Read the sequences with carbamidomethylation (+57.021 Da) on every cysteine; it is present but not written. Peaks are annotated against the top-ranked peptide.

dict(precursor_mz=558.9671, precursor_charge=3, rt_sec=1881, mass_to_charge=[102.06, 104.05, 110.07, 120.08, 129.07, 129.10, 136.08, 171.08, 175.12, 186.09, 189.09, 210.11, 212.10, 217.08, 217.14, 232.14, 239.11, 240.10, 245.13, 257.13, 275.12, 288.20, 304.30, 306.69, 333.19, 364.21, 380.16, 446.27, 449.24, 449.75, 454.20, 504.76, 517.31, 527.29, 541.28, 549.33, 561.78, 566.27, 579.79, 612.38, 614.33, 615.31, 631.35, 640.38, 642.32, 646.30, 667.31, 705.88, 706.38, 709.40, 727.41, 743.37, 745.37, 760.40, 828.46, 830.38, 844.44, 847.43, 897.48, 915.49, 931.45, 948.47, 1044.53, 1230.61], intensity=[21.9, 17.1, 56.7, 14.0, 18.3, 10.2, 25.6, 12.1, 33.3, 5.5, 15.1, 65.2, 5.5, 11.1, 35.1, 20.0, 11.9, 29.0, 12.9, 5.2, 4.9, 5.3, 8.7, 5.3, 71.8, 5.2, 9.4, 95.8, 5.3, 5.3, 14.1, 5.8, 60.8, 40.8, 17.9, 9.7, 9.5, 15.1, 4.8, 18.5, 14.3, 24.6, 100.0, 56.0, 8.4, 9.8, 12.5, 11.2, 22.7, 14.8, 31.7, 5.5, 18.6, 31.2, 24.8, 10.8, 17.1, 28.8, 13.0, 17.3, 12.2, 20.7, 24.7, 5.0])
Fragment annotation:
175.12 y1 +R
232.14 y2 +G
333.19 y3 +T
446.27 y4 +L
517.31 y5 +A
631.35 y6 +N
760.40 y7 +E
847.43 y8 +S
948.47 y9 +T
527.29 b4
640.38 b5 +L
727.41 b6 +S
364.21 b6++
828.46 b7 +T
915.49 b8 +S
1044.53 b9 +E
579.79 b10++ +N
615.31 b11++ +A
614.33 y6-NH3
743.37 y7-NH3
931.45 y9-NH3
709.40 b6-H2O
897.48 b8-H2O
449.24 b8-H2O++
612.38 a5
171.08 internal ST-H2O
186.09 internal NA
189.09 internal ST
217.08 internal SE
102.06 imm E
449.75 b8-H2O++ M+1
Top candidate: LREQLSTSENALTGR
Conf.: high, 99%
Modifications: none
Calculated monoisotopic mass: 1673.8697 Da
Mass error: +5.8 ppm
Bond coverage: 11 of 14
Source protein: Aryl hydrocarbon receptor nuclear translocator (ARNT, P27540)
Location: 221-235
Taxon: Homo sapiens
Precursor neutral mass: 1673.879 Da
Order not shown by the fragments: L1-Q4

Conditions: The sample originates from Homo sapiens. The digest was prepared with trypsin. MS2 fragmentation method: HCD.